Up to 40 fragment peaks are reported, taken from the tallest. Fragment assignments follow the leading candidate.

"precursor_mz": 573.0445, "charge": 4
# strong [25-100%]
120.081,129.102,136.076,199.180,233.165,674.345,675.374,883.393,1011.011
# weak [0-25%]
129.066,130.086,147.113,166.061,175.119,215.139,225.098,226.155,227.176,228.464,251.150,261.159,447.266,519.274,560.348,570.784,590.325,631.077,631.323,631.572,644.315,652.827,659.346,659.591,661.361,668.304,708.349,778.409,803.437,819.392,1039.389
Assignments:
y1 +K: 147.11
y4 +SGR: 447.27
y5 +I: 560.35
y6 +D: 675.37
y7 +Q: 803.44
b10 2+: 570.78
b11 2+ +F: 644.32
b12 2+ +Q: 708.35
y1-H2O: 129.10
y1-NH3: 130.09
immonium F: 120.08
Top hit: REKPLENDTGFQAQDISGRK
Certainty: 90%
Modifications: none
Intensity explained: 38%
Protein match: RANBP2-like and GRIP domain-containing protein 5/6 (RGPD5, Q99666)
Position in protein: 936-955
Species: Homo sapiens
Residues whose order the peaks leave open: R1-G10, S17-R19

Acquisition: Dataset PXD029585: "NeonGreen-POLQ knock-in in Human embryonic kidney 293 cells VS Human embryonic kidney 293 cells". Species: Homo sapiens. Conditions of this sample: strain: HEK-293T; material: nuclear extract; extract: mNeonGreen-Trap immunoprecipitation. Digestion enzyme: trypsin. Setup: Orbitrap Exploris 480, HCD.